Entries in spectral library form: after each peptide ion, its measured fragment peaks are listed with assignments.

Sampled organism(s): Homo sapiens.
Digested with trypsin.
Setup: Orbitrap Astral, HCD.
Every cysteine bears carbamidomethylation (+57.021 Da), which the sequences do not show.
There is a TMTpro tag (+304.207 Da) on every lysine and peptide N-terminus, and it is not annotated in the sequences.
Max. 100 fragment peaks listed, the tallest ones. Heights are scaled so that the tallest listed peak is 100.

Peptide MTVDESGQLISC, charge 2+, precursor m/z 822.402
110.072|20%
120.080|25%
136.075|40%
159.113|14%
175.118|13%
179.049|17% y1
181.062|13%
186.087|32%
215.102|14%
227.103|30%
230.076|27%
245.077|35%
266.079|100% y2
294.691|12%
296.123|19%
323.226|14%
333.235|11%
371.160|14%
379.166|14% y3
420.249|22%
433.273|12%
435.233|16%
436.255|15% b1
452.326|12%
466.226|29%
485.252|16%
486.248|15%
496.322|23%
501.795|20%
503.743|14%
505.644|15%
534.334|12%
547.328|12%
567.771|15%
618.359|15% b3-H2O
628.330|13%
633.323|26%
636.372|59% b3
636.803|15%
637.404|19%
651.350|16%
656.814|13%
665.346|24%
672.321|13%
675.368|38%
680.339|32%
700.418|16%
745.856|15%
751.398|29% b4
762.902|18%
764.413|53%
765.897|16%
771.318|13%
787.516|44%
799.442|13%
802.381|14%
805.397|13%
817.095|13%
819.434|20%
827.504|13%
827.951|12%
852.418|43%
857.103|20%
863.182|37%
863.430|26%
875.453|19%
880.439|71% b5
883.447|28%
893.033|14%
919.970|17%
922.798|36%
961.486|13%
967.156|25%
967.469|17% b6
968.353|20%
990.212|14%
1018.098|15%
1024.495|58% b7
1031.903|16%
1043.437|13%
1050.527|21%
1071.539|25%
1124.561|13% a8
1152.555|63% b8
1155.111|15%
1156.526|18%
1158.520|21%
1164.590|13%
1221.565|11%
1224.539|14%
1245.113|15%
1265.648|18% b9
1317.643|14%
1352.071|13%
1378.730|16% b10
1483.627|16%
1486.642|26%
1486.709|17%
1489.682|13%
1524.713|20%
Assignment confidence: firm